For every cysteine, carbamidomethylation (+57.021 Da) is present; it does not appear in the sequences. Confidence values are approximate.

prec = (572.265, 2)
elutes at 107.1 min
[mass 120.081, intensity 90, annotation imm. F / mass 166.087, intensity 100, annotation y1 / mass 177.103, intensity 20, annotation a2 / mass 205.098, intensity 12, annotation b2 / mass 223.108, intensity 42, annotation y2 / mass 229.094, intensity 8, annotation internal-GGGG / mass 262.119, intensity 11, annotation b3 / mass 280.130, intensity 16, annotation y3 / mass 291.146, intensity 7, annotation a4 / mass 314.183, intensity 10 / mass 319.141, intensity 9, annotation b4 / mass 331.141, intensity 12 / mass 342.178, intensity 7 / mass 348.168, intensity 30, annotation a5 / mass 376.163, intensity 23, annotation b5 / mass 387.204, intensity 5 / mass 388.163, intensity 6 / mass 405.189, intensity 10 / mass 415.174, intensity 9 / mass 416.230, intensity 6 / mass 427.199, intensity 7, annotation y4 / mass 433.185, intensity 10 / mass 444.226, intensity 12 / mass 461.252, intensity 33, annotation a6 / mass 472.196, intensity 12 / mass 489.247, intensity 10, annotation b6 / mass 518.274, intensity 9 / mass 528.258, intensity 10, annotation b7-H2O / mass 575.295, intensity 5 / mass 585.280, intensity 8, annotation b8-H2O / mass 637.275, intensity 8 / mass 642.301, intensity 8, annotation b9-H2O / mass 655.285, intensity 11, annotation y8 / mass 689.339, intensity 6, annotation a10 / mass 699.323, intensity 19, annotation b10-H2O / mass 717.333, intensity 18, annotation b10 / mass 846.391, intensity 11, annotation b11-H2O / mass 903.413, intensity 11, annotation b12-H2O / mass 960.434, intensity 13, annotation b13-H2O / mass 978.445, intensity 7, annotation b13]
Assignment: FGGGGIGGGGFGGF - 0.95
Mods: none; Elemental formula: C53H70N14O15; Backbone bonds with an ion: 9 of 13; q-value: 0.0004; Source protein: Keratin, type II cytoskeletal 1 (KRT1, P04264); Organism: Homo sapiens; Peptide ends: one end was not made by the enzyme; Stretches of unproven order: F1-G2

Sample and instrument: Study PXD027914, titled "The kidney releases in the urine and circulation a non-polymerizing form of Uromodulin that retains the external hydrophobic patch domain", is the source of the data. The sample material stems from Homo sapiens. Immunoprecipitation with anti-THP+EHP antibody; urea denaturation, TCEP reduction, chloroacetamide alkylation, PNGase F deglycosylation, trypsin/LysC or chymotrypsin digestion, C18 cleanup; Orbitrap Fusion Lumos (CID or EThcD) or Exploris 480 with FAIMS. Cleavage enzyme: chymotrypsin. The data were collected using HCD fragmentation.